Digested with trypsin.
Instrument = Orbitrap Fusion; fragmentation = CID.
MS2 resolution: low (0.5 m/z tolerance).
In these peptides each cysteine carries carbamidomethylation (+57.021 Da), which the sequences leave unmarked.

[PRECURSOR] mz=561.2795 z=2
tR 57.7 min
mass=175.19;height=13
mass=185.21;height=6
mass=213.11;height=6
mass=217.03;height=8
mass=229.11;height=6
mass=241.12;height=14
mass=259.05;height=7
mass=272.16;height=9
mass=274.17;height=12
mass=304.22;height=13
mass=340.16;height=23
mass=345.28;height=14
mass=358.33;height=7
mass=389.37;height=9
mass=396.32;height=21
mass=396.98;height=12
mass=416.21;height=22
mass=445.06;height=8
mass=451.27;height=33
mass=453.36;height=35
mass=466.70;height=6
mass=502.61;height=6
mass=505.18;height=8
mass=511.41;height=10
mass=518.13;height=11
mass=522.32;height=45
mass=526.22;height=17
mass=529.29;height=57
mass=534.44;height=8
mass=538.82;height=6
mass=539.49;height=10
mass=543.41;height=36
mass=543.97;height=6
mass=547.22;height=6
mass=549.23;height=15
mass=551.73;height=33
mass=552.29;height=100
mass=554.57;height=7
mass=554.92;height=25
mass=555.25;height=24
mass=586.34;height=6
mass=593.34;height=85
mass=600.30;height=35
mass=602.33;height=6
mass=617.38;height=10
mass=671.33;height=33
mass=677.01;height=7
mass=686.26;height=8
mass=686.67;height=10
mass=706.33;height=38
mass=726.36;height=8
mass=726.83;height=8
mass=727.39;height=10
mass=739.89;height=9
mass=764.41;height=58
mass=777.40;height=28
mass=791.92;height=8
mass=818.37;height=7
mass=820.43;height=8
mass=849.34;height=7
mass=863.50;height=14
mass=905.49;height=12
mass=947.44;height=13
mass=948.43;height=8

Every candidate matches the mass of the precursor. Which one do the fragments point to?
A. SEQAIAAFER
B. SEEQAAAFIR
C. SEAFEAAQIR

SEQAIAAFER, option A. A count of matched b and y ions gives 19 for A, 6 for B and 8 for C.

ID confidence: very strong, 99%
Peak annotations:
ion	m/z
prec-H2O²⁺	552.29
y5	593.34
b5	529.29
y4	522.32
y6	706.33
y8²⁺	453.36
b6	600.30
b7	671.33
y3	451.27
y7	777.40
b4	416.21
b3	345.28
y1	175.19
y2	304.22
b9	947.44
y8	905.49
y7²⁺	389.37
b9 isotope	948.43
b2	217.03
b8	818.37